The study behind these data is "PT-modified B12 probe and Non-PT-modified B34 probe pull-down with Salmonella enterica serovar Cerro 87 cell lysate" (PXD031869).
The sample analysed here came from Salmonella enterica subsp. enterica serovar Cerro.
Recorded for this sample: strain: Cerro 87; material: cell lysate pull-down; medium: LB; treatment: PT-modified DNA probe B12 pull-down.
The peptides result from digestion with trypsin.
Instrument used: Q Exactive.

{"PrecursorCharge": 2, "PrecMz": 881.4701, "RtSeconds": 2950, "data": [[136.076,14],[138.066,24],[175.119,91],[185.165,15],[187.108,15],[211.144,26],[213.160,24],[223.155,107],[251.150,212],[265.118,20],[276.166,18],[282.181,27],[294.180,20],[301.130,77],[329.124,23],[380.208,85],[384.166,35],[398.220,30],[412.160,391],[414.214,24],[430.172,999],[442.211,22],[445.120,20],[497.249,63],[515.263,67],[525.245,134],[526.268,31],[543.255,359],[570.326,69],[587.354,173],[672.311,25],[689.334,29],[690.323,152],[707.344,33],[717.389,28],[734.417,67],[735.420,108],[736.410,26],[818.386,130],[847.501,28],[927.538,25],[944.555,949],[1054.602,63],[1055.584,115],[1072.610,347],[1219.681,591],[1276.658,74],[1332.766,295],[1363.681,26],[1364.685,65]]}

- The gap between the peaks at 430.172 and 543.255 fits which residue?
  The separation is 113.083, consistent with leucine or isoleucine (L/I) at residue mass 113.084.

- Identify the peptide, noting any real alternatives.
  1. EYHLFQPLFPTITR: confident

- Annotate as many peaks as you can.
  136.08	immonium Y
175.12	y1
211.14	internal PL
223.16	internal HL-CO
251.15	internal HL
265.12	a2
276.17	y2
301.13	internal YH
398.22	internal HLF
412.16	b3-H2O
414.21	internal YHL
430.17	b3
515.26	a4
525.25	b4-H2O
543.26	b4
570.33	y5-NH3
587.35	y5
672.31	b5-H2O
690.32	b5
717.39	y6-NH3
734.42	y6
735.42	y12^2
818.39	b6
847.50	y7
927.54	y8-NH3
944.56	y8
1054.60	y9-H2O
1055.58	y9-NH3
1072.61	y9
1219.68	y10
1332.77	y11

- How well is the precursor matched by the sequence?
  A theoretical m/z of 881.4698 puts the error at +0.4 ppm.

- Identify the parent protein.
  Poly(A) polymerase I (pcnB, Q8ZRQ8, Salmonella typhimurium), residues 268 to 281; the same sequence is also encoded elsewhere (other genes: 2).

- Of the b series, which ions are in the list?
  b3, b4, b5 and b6.

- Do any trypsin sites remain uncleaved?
  It has none.